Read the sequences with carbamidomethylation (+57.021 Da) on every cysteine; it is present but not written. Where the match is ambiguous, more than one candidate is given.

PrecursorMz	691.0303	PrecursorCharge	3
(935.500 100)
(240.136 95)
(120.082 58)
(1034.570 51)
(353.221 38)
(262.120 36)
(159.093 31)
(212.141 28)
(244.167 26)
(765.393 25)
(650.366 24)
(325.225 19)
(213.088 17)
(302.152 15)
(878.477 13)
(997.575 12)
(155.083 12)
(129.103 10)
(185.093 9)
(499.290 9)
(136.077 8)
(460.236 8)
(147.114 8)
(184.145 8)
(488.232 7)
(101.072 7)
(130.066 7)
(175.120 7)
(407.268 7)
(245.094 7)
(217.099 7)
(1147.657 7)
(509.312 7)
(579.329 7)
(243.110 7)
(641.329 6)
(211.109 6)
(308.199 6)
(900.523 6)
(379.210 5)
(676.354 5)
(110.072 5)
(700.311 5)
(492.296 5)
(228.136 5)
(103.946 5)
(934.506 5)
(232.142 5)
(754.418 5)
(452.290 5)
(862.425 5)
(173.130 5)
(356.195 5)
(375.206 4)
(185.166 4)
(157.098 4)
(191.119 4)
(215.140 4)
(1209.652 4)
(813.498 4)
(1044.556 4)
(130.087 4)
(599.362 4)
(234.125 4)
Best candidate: FNLPGFWPDPSTLNQIPK (0.99)
Mods: none
Calculated mass: 2070.0575 Da
Precursor error: +5.6 ppm
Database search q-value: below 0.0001
Measured neutral mass: 2070.069 Da
Residues whose order the peaks leave open: F1-N2, P4-F6, P8-D9, T12-L13, N14-I16
Annotation: 120.082 imm(F); 262.120 b2; 159.093 imm(W); 244.167 y2; 302.152 int(PGF); 997.575 y9; 129.103 y1-18; 499.290 y9(2+); 147.114 y1; 488.232 int(PGFW); 101.072 imm(Q); 245.094 b2-17; 641.329 int(PSTLNQ); 900.523 y8; 676.354 b6; 700.311 int(PGFWPD); 862.425 b7; 356.195 int(LNQ); 375.206 b3; 1209.652 y11; 813.498 y7; 130.087 y1-17; 599.362 y5; 234.125 a2

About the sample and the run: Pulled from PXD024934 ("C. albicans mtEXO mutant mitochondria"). The sample is from Candida albicans. Sample details: material: isolated mitochondria; extract: FASP trypsin digest. Digestion of the proteins employed trypsin. Mass spectrometer: LTQ Orbitrap Elite. Fragmentation method: HCD.